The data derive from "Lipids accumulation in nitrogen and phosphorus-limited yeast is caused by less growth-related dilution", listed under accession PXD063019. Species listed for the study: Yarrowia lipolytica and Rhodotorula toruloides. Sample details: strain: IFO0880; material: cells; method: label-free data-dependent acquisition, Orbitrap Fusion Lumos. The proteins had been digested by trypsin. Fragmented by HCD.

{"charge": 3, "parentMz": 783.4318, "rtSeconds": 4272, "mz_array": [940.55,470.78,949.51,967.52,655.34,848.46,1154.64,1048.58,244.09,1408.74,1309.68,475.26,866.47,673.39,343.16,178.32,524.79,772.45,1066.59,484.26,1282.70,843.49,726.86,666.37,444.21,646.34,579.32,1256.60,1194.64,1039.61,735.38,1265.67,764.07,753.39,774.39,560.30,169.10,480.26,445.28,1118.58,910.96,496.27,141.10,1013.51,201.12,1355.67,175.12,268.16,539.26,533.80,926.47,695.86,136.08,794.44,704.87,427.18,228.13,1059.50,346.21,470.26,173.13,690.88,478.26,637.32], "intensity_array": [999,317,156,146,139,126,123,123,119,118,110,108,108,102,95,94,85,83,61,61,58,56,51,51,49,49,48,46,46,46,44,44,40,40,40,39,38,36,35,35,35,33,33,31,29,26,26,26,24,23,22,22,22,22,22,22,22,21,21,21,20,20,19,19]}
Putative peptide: TLHQVSSITVQDVPAVIDVAQK
Estimated probability: 0.99
Calculated monoisotopic mass: 2347.2747 Da
Error: -0.5 ppm
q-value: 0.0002
Observed mass: 2347.274 Da
Marked peaks: {"y(3)": 346.21, "y(4)": 445.28, "y(5)": 560.30, "y(6)": 673.39, "y(7)": 772.45, "y(8)": 843.49, "y(9)": 940.55, "y(9)++": 470.78, "y(10)": 1039.61, "y(11)": 1154.64, "y(12)": 1282.70, "y(19)+++": 666.37, "b(4)": 480.26, "b(5)": 579.32, "b(7)": 753.39, "b(8)": 866.47, "b(9)": 967.52, "b(9)++": 484.26, "b(10)": 1066.59, "b(10)++": 533.80, "b(11)": 1194.64, "b(12)": 1309.68, "b(12)++": 655.34, "b(13)": 1408.74, "b(13)++": 704.87, "y(12)-NH3": 1265.67, "b(7)-H2O": 735.38, "b(8)-H2O": 848.46, "b(9)-H2O": 949.51, "b(9)-H2O++": 475.26, "b(10)-H2O": 1048.58, "b(10)-H2O++": 524.79, "b(12)-H2O++": 646.34, "b(13)-H2O++": 695.86, "PA-CO internal": 141.10, "PA internal": 169.10, "SI-CO internal": 173.13, "SI internal": 201.12, "QV internal": 228.13, "QD internal": 244.09, "VPA internal": 268.16, "VQD internal": 343.16, "TVQD internal": 444.21, "PAVID internal": 496.27}